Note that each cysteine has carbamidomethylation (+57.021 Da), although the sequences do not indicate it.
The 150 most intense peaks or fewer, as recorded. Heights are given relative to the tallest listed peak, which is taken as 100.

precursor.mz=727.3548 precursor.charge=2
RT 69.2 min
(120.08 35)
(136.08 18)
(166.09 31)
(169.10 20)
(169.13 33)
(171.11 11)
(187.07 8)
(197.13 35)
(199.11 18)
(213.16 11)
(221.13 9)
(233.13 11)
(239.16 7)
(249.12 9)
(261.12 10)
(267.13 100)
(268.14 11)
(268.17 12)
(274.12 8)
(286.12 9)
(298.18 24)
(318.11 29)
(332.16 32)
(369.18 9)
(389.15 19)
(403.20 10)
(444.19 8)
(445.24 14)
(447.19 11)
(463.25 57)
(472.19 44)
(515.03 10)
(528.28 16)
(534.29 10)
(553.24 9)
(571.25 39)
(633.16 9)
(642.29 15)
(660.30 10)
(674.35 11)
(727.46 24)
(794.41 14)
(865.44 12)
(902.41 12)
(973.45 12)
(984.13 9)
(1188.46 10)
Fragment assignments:
imm(F) 120.08
imm(Y) 136.08
y1 166.09
AP internal 169.10
PV-CO internal 169.13
VA internal 171.11
b2 187.07
PV internal 197.13
PY-CO internal 233.13
y2-H2O 249.12
PY internal 261.12
y2 267.13
y2 13C 268.14
VAP internal 268.17
AMA internal 274.12
PVT internal 298.18
b3 318.11
APY internal 332.16
b4 389.15
APYA internal 403.20
y4-H2O 445.24
y4 463.25
b5-H2O 472.19
PYAPV internal 528.28
y5 534.29
b6-H2O 571.25
b7-H2O 642.29
b7 660.30
y7 794.41
y8 865.44
b9-H2O 902.41
Matches:
- DAMATVAPYAPVTF (0.99)
Molecular formula: C67H100N14O20S; Monoisotopic mass: 1452.6959 Da; Precursor error: -0.6 ppm; Matched intensity: 80%; Bond coverage: 9 of 13; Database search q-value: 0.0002; Specificity: one end was not made by the enzyme; Order taken from the database: D1-A2, T5-V6, P8-Y9, P11-V12

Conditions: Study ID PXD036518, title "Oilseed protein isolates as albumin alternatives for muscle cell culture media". The digest was prepared with trypsin. Mass spectrometer: Orbitrap Exploris 480. Fragmentation method: HCD.